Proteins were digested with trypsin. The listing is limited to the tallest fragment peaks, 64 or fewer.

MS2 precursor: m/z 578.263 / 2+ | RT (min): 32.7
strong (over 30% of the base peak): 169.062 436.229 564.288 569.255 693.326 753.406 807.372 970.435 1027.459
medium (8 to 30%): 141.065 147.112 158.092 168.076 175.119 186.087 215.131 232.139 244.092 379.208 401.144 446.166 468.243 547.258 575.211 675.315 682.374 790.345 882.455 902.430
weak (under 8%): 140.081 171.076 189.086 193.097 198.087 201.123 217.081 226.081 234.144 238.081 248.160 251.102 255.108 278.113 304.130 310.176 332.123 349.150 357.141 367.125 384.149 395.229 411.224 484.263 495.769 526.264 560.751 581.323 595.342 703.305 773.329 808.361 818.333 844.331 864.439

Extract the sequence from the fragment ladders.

Neutral mass 1154.511 Da (precursor m/z 578.263, 2+).

y-ion series, C-terminus onward, starting at 19.018 (water plus a proton):
y1 175.119: +156.101 = R
y2 232.139: +57.020 = G
y3 379.208: +147.069 = F
y4 436.229: +57.021 = G
y5 564.288: +128.059 = Q
y6 693.326: +129.038 = E
y7 807.372: +114.046 = N
y8 970.435: +163.063 = Y
y9 1027.459: +57.024 = G
Mass difference, last y ion to MH+: 128.06 = Q

The b ions, taken from the N-terminus, build up from a proton (1.007):
b2 186.087: +185.080 = maybe A + N, or G + Q; order not shown
b3 349.150: +163.063 = Y

With a calculated mass of 1154.510 Da, QGYNEQGFGR is the matched peptide.

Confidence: confident
Interpreted peaks:
ion	m/z
a2	158.092
b2-18	168.076
b2-17	169.062
y1	175.119
b2	186.087
internal-NE-18	226.081
y2	232.139
internal-NE	244.092
internal-YN	278.113
b3-17	332.123
b3	349.150
y3	379.208
y4	436.229
b4-17	446.166
y5-17	547.258
y5	564.288
parent-18(2+)	569.255
b5-17	575.211
y6-18	675.315
y6	693.326
y7-17	790.345
y7	807.372
y8	970.435
y9	1027.459